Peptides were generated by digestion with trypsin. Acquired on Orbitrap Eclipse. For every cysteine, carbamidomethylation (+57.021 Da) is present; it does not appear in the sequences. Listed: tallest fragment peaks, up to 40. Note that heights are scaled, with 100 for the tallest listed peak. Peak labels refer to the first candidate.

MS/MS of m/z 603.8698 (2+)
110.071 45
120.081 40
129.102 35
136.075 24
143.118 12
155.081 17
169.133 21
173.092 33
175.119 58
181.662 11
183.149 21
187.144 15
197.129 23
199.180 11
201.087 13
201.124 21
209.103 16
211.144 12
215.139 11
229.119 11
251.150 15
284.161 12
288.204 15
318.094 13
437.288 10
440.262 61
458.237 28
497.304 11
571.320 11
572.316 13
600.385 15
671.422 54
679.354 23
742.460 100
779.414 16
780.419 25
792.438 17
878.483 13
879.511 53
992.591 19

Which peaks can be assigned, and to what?
- y1+ +R, 175.119
- y5+, 600.385
- y6+ +A, 671.422
- y7+ +A, 742.460
- y8+ +H, 879.511
- y8++, 440.262
- y9+ +L, 992.591
- b2+ +IT, 215.139
- b2-H2O+, 197.129
- a2+, 187.144
- int(HA), 209.103
- int(LH), 251.150
- H immonium, 110.071

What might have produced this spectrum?
ITLHAALQLAR
How sure: 99%
Could also be: nothing close
Likely co-fragmented peptide: AESDDLDALVAHLPADR, charge 3, m/z 603.30; its peaks: b2+ 201.087, y4+ 458.237, y5+ 571.320, y7+ 779.414, y8+ 878.483